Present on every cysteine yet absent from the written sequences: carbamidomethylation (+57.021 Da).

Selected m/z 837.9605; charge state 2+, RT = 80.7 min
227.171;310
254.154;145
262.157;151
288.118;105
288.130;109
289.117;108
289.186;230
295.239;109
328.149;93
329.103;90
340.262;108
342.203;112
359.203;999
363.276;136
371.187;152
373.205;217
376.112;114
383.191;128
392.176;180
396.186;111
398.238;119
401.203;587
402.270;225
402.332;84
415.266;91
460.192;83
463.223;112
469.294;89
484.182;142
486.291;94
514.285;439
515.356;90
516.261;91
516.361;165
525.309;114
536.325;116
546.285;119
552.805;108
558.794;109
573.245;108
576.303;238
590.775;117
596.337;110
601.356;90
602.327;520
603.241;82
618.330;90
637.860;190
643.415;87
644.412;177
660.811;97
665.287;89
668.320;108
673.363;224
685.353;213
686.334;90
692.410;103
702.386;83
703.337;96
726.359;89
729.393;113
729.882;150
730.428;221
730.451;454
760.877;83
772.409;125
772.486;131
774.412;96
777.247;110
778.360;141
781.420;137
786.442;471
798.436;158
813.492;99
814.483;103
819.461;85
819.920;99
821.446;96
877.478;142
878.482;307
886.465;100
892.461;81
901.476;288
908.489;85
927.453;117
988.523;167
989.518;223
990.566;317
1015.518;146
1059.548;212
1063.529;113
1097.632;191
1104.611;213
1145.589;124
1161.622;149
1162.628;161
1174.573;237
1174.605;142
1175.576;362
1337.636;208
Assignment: LSAELGNLM[+15.9949]SQILAAK (confidence 0.99)
Mods: oxidation on M9 | Chemical formula: C72H127N19O24S | Theoretical neutral mass: 1673.9022 Da | Mass error: +2.5 ppm | Cleavages seen: 12 of 15 | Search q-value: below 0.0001 | Protein match: Putative ERAD-associated E3 ubiquitin-protein ligase component (SPBC28F2.08c, Q9USV0) | Precursor neutral mass: 1673.906 Da | Residues whose order the peaks leave open: S2-A3, A14-K16
Interpreted peaks: 289.19 = y3, 402.27 = y4, 515.36 = y5, 643.42 = y6, 730.45 = y7, 877.48 = y8, 990.57 = y9, 1104.61 = y10, 552.81 = y10^2+, 1161.62 = y11, 637.86 = y12^2+, 702.39 = y13^2+, 781.42 = y15^2+, 401.20 = b4, 514.29 = b5, 685.35 = b7, 798.44 = b8, 1097.63 = y11-64, 729.39 = y14-17^2+, 772.41 = y15-18^2+, 254.15 = b3-18, 383.19 = b4-18, 668.32 = b7-17, 927.45 = b9-18, 486.29 = a5, 288.12 = internal-SAE, 398.24 = internal-LGNL, 1162.63 = y11 isotope

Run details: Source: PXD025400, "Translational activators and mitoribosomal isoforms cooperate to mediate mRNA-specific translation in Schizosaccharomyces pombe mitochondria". The sample was prepared from Schizosaccharomyces pombe 927. Recorded for this sample: material: mitochondria; extract: anti-cMyc immunoprecipitate. Peptides were generated by digestion with trypsin. Acquisition instrument: timsTOF Pro.